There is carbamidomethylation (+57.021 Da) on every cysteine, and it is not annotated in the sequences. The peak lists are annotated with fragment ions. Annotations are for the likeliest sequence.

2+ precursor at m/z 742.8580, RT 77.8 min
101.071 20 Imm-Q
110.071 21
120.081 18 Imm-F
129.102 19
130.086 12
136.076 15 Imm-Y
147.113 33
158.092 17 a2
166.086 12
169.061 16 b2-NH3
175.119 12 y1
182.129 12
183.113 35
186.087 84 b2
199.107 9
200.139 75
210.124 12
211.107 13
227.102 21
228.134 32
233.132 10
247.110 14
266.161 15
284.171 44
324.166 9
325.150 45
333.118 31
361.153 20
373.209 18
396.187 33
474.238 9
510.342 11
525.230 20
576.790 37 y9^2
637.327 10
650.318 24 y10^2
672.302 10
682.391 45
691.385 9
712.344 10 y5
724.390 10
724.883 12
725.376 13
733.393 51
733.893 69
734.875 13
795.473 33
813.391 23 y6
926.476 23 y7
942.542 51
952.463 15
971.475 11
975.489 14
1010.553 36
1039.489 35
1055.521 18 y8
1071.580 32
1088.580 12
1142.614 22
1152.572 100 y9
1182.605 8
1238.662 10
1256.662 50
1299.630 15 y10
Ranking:
1. GQFPELTTCIYR (0.90)
Theoretical neutral mass: 1483.7129 Da; Error: -7.7 ppm; Matched intensity: 27%; Bonds covered: 7 of 11; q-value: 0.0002
Likely interfering peptide: QVNAEFLGDLIHK, 2+, precursor 742.40. Ions: y1 147.113, b2 228.134, y2 284.171, y4 510.342, y6 682.391, y7 795.473, y8 942.542, y9 1071.580, y10 1142.614, y11 1256.662

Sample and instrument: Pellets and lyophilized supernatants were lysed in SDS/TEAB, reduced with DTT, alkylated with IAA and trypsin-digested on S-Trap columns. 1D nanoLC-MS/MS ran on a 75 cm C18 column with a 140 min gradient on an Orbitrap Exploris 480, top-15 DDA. Cleaved with trypsin. These are HCD spectra acquired on Orbitrap Exploris 480.